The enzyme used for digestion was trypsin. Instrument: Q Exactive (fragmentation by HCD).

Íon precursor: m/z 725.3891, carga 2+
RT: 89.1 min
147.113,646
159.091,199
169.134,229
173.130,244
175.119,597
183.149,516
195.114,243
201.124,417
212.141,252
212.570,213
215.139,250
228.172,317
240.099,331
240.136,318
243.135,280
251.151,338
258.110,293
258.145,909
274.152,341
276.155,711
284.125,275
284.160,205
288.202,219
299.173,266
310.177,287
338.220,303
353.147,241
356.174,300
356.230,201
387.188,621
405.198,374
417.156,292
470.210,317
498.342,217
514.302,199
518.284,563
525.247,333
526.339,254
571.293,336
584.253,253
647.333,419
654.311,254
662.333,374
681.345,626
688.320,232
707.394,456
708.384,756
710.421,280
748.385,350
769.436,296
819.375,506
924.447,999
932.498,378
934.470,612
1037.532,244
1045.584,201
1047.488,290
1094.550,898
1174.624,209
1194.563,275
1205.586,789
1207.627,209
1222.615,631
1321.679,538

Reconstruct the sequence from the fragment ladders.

Precursor m/z = 725.3891, charge = 2+, neutral mass = 1448.764 Da.

y series (read from the C-terminus; start 19.018, water plus a proton):
y1 147.113: +128.095 = K
y2 276.155: +129.042 = E
y3 405.198: +129.043 = E
y4 518.284: +113.086 = L/I
y5 681.345: +163.061 = Y
y7 924.447: +243.102 = a gap that may be D + K, or D + Q, or E + N, or G + W (this step gives no order)
y8 1037.532: +113.085 = L/I
y9 1094.550: +57.018 = G
y10 1222.615: +128.065 = Q
y11 1321.679: +99.064 = V
Step from the final y ion to the whole peptide (MH+): 128.09 = K

b series, read from the N-terminus, beginning at a proton (1.007):
b2 228.172: +227.165 = a gap that may be K + V (this step gives no order)
b3 356.230: +128.058 = Q
b5 526.339: +170.109 = a gap that may be A + V, or G + L/I (this step gives no order)
b7 769.436: +243.097 = a gap that may be D + Q, or E + N, or G + W (this step gives no order)
b8 932.498: +163.062 = Y
b9 1045.584: +113.086 = L/I
b10 1174.624: +129.040 = E
Last b -> MH+ - H2O (whole peptide): 257.14 = a gap that may be A + W, or E + K, or R + T (this step gives no order)

Result: KVQGL(243.097 Da)YLEEK, incomplete where a mass is shown. L = Leu or Ile.

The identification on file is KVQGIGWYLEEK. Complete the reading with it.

243.097: GW, 243.101 by calculation
Peptide mass: 1448.766 Da (calculated).

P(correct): 99%
Peak identities: y(1) 147.113, immonium W 159.091, internal LE-CO 215.139, b(2) 228.172, internal LE 243.135, y(2)-H2O 258.145, y(2) 276.155, internal QGI 299.173, b(3)-H2O 338.220, b(3) 356.230, y(3)-H2O 387.188, y(3) 405.198, a(5) 498.342, y(4) 518.284, b(5) 526.339, y(5) 681.345, b(7) 769.436, y(7) 924.447, b(8) 932.498, y(8) 1037.532, b(9) 1045.584, y(9) 1094.550, b(10) 1174.624, y(10)-NH3 1205.586, y(10) 1222.615, y(11) 1321.679